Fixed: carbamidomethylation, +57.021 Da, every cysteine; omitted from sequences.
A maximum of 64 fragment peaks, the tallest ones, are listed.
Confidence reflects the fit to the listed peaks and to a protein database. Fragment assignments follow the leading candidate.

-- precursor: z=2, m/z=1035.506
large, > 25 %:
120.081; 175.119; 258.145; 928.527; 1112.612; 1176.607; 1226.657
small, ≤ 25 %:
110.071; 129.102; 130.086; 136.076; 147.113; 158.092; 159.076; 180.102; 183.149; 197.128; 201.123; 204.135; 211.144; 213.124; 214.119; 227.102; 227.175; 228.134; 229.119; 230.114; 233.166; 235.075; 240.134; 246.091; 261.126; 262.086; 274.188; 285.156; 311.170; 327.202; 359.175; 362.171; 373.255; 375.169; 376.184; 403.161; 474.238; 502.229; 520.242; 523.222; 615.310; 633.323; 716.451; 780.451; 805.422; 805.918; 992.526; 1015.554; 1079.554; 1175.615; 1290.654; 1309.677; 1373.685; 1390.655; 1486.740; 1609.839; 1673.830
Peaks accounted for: {"175.119": "y1 +R", "274.188": "y2 +V", "373.255": "y3 +V", "780.451": "y6 +M[Oxidation]FL", "992.526": "y8 +PD", "1079.554": "y9 +S", "1176.607": "y10 +P", "1290.654": "y11 +N", "159.076": "b2 +SA", "258.145": "b3 +V", "520.242": "b5 +FD", "633.323": "b6 +L", "158.092": "y1-NH3", "716.451": "y6-CH4SO", "928.527": "y8-CH4SO", "1015.554": "y9-CH4SO", "1112.612": "y10-CH4SO", "1226.657": "y11-CH4SO", "1373.685": "y12-CH4SO", "240.134": "b3-H2O", "502.229": "b5-H2O", "615.310": "b6-H2O", "362.171": "int(VFD)", "375.169": "int(LM[Oxidation]N)", "376.184": "int(FDL)", "523.222": "int(FDLM[Oxidation])", "120.081": "imm. F"}
Potential peptides:
1. SAVFDLM[Oxidation]NPSPDM[Oxidation]FLVVR, confident, 99%
Monoisotopic mass: 2068.9962 Da
Share of listed intensity explained: 68%
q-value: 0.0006
Neutral mass: 2068.997 Da
Residues whose order the peaks leave open: S1-A2, F4-D5, P11-D12, M13-L15

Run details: The study's record names Spodoptera frugiperda and Trichoplusia ni. The sample: strain: Sf21; material: cells; extract: tryptic peptides, high pH reversed-phase prefractionated; method: MaxQuant Andromeda peak list, HCD FTMS. The protease used was trypsin. The software merged each recognised isotope cluster into one peak at charge 1.